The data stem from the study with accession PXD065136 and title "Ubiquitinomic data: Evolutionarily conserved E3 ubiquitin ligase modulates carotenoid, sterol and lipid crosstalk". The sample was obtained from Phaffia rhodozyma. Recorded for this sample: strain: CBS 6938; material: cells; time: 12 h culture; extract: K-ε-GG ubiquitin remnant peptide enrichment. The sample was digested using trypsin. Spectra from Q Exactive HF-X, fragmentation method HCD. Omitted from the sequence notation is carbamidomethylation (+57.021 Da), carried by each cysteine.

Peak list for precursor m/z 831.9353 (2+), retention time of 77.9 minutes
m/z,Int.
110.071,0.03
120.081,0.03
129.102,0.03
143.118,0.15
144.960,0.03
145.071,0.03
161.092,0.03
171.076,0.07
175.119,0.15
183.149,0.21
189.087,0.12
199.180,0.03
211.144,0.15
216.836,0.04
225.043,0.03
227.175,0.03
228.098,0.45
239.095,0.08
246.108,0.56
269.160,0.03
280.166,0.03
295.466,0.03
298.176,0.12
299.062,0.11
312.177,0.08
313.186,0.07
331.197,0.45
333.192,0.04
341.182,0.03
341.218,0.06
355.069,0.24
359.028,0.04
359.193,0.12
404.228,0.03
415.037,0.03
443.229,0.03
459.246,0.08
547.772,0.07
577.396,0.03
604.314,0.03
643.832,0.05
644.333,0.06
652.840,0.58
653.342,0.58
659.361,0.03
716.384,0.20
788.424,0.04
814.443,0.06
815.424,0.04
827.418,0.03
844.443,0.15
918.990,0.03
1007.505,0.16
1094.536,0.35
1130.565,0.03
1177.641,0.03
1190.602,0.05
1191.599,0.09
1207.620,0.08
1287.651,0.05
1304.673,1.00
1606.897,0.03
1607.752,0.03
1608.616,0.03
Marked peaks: 110.071 = imm H | 120.081 = imm F | 161.092 = a2 | 171.076 = b2-H2O | 175.119 = y1 | 183.149 = IP-CO internal | 189.087 = b2 | 211.144 = IP internal | 228.098 = b3-H2O | 246.108 = b3 | 280.166 = PLS-H2O internal | 298.176 = PLS internal | 312.177 = y2 | 331.197 = a4 | 341.182 = b4-H2O | 359.193 = b4 | 459.246 = y3 | 547.772 = y9²⁺ | 604.314 = y10²⁺ | 643.832 = y11-H2O²⁺ | 644.333 = y11-NH3²⁺ | 652.840 = y11²⁺ | 653.342 = y11²⁺ 13C | 659.361 = y5 | 716.384 = y6 | 827.418 = y7-NH3 | 844.443 = y7 | 1007.505 = y8 | 1094.536 = y9 | 1190.602 = y10-NH3 | 1207.620 = y10 | 1287.651 = y11-NH3 | 1304.673 = y11
Best candidate: TSGIPLSYQGSIFHR - 0.99
Formula: C75H115N21O22
Precursor error: +2.1 ppm
Share of listed intensity explained: 79%
Bonds covered: 12 of 14
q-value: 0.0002
Species: Phaffia rhodozyma
Measured neutral mass: 1661.856 Da